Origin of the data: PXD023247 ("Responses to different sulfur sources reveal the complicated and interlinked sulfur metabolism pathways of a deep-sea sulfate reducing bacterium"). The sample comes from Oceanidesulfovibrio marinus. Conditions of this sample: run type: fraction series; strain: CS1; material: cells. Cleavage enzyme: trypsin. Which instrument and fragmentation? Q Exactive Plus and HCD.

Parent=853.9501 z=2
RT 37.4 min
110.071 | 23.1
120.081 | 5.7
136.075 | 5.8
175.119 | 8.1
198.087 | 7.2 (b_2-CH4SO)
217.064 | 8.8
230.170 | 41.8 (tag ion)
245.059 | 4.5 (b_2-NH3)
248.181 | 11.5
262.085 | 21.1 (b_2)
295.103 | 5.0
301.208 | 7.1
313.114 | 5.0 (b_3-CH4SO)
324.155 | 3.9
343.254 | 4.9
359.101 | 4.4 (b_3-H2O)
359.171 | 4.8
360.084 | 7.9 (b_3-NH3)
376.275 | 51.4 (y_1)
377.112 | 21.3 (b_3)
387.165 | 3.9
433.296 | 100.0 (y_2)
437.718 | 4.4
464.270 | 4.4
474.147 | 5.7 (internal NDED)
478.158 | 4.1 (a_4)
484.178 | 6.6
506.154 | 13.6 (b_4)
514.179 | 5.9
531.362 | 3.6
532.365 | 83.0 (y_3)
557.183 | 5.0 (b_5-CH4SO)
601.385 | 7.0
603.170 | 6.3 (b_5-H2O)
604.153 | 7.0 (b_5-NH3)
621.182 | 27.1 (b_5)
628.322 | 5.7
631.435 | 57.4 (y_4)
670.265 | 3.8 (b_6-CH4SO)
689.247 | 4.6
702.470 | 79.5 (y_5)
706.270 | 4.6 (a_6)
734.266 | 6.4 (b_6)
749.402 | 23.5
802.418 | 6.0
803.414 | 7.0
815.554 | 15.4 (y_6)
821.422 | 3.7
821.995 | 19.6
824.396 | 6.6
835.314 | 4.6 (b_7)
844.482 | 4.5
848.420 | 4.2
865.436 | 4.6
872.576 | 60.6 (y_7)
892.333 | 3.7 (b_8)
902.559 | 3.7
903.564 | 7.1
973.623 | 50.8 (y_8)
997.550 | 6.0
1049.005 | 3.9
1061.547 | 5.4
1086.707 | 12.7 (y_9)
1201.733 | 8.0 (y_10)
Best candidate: M[Oxidation]NDEDLTGLAVVGK[TMT6plex] (confidence 0.99)
Modifications: oxidation on M1 and a TMT 6/10/11-plex tag on K14; Calculated monoisotopic mass: 1705.8759 Da; Precursor error: +5.7 ppm; Cleavages seen: 12 of 13; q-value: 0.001; Protein: Acetoin utilization protein (DQK91_17245, A0A6P1ZGC8); Location: 103-116; Order taken from the database: M1-N2